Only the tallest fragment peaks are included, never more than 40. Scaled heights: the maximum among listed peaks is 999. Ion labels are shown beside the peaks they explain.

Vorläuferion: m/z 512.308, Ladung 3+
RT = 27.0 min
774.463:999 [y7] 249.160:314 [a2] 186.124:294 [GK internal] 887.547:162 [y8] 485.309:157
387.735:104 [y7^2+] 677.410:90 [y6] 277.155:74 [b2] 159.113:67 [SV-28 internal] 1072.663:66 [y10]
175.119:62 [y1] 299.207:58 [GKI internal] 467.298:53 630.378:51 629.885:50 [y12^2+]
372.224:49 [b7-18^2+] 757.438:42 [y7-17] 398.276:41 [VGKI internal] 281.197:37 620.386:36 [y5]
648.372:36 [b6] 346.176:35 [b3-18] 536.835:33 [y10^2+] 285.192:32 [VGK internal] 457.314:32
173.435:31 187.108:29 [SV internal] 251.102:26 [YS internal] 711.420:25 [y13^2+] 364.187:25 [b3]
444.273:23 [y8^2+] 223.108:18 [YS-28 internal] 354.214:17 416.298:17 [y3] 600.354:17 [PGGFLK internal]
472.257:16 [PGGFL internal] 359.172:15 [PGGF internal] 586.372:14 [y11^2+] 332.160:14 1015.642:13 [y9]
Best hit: LYSVGKIPGGFLKR
ID confidence: 99%
Modified residues: none | Monoisotopic mass: 1533.9031 Da | Explained intensity: 88% | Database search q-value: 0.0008 | Source protein: Polyribonucleotide nucleotidyltransferase (pnp, Q18BI4) | Taxon: Clostridioides difficile | Measured neutral mass: 1533.902 Da

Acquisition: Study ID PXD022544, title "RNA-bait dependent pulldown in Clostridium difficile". The sample was taken from Clostridioides difficile 630. Sample details: strain: 630; material: cell lysate; extract: RNA-bait pull-down eluate (streptavidin beads). Digested with trypsin. The peptide ions were fragmented by HCD; the mass spectrometer was Orbitrap Fusion.